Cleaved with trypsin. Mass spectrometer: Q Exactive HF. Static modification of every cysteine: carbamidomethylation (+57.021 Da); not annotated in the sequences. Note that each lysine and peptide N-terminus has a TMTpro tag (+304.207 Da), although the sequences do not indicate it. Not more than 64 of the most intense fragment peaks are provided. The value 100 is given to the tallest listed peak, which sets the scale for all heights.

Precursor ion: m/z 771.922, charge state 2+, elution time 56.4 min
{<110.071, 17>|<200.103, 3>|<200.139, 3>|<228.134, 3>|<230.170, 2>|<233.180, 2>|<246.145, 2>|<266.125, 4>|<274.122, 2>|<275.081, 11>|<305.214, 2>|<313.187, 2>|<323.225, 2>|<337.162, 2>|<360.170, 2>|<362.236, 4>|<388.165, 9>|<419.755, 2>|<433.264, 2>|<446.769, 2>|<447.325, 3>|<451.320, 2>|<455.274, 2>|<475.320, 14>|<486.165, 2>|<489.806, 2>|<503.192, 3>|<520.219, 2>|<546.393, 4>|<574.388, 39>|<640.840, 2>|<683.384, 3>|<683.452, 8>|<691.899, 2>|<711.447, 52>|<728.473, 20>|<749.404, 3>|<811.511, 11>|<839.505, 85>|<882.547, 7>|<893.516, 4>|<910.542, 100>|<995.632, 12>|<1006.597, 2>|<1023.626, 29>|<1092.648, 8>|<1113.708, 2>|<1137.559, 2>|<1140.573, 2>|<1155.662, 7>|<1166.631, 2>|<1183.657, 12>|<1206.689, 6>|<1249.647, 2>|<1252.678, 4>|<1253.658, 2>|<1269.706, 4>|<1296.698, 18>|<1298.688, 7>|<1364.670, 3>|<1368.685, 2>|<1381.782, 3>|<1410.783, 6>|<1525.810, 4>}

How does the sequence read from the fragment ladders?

For the precursor at m/z 771.922 in charge state 2+, the neutral mass is 1541.829 Da.

The b ions, taken from the N-terminus, build up from a proton (1.007):
b1 362.236: +361.229 = G with the terminal +304.21
b2 475.320: +113.084 = L/I
b3 574.388: +99.068 = V
b4 711.447: +137.059 = H
b5 839.505: +128.058 = Q
b6 910.542: +71.037 = A
b7 1023.626: +113.084 = L/I
b8 1183.657: +160.031 = C(+57.02)
b10 1410.783: +227.126 = a gap consistent with A + R, or L/I + N, or Q + V
Subtracting water and the last b ion from MH+: 114.04 = N

Sequence with mass gaps: GLVHQALC<gap 227.126>N. Each L may be isoleucine.

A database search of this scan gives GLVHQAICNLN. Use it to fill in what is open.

The gap of 227.126 is NL, calculated 227.127.
Whole peptide: calculated 1541.831 Da, measured 1541.829.

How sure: very high
Annotated peaks:
y2	246.145
y4	520.219
b1	362.236
b2	475.320
b3	574.388
b4	711.447
b5	839.505
b6	910.542
b7	1023.626
b8	1183.657
b10	1410.783
y2-H2O	228.134
y4-NH3	503.192
b6-NH3	893.516
b6-H2O++	446.769
b7-NH3	1006.597
b8-NH3	1166.631
b9-NH3++	640.840
a2	447.325
a3	546.393
a4	683.452
a5	811.511
a6	882.547
a7	995.632
a8	1155.662
int. QA	200.103
int. HQ	266.125
int. IC	274.122
int. CN	275.081
int. QAI	313.187
int. HQA	337.162
int. ICN	388.165
imm H	110.071
tag ion	305.214